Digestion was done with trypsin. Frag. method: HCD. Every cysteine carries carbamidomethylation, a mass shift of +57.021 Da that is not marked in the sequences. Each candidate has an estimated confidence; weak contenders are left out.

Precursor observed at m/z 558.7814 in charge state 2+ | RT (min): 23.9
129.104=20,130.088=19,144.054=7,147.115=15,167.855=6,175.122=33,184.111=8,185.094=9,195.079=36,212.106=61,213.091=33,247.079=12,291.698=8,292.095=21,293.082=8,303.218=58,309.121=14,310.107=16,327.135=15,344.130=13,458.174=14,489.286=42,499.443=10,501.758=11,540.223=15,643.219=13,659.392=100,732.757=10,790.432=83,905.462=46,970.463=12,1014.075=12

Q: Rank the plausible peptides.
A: NPDMVAGEKR
Posterior probability: 0.99
Runners-up: none in contention

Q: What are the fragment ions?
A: 175.122 = y1 | 184.111 = a2 | 185.094 = int(PD-28) | 195.079 = b2-17 | 212.106 = b2 | 213.091 = int(PD) | 247.079 = int(DM) | 303.218 = y2 | 309.121 = b3-18 | 310.107 = b3-17 | 327.135 = b3 | 344.130 = int(PDM) | 458.174 = b4 | 489.286 = y4 | 501.758 = y9(2+) | 540.223 = b5-17 | 659.392 = y6 | 790.432 = y7 | 905.462 = y8

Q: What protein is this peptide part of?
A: Eukaryotic translation initiation factor 2 subunit 2 (EIF2S2, P20042), residues 191 to 200.

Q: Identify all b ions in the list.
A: b2, b3 and b4.

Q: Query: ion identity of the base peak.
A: m/z 659.392, ion y6, the last 6 residues (VAGEKR), charge 1+.

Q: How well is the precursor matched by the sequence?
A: Using the theoretical m/z of 558.7769, one obtains an error of +8.0 ppm.